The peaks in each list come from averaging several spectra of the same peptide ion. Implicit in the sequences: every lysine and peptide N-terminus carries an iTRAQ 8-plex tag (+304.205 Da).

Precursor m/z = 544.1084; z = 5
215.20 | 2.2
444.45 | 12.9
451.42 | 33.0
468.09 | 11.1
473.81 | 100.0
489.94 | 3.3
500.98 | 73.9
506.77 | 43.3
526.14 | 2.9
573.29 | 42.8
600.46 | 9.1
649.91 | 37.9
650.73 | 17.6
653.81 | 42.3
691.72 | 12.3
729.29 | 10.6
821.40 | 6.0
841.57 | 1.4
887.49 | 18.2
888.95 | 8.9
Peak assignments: 451.42 (y1 +K), 841.57 (y4 +NEF), 473.81 (y9^3), 506.77 (y10^3 +V), 573.29 (y12^3 +AQ), 653.81 (y14^3 +EI), 691.72 (y15^3 +L), 729.29 (y16^3 +L), 887.49 (b5), 444.45 (b5^2), 600.46 (b8^2 +IAQ), 649.91 (b9^2 +V), 888.95 (b13^2), 500.98 (b6^2 or y10-H2O^3)
Sequence: VQLLEIAQVPDEHVNEFK - 99%
Calculated monoisotopic mass: 2715.5057 Da; Matched intensity: 91%; Bond coverage: 10 of 17; Order taken from the database: V1-Q2, A7-Q8, P10-H13, N15-F17

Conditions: The sample was taken from Arabidopsis thaliana. Fragmentation mode: CID. MS2 resolution: low (0.5 m/z tolerance).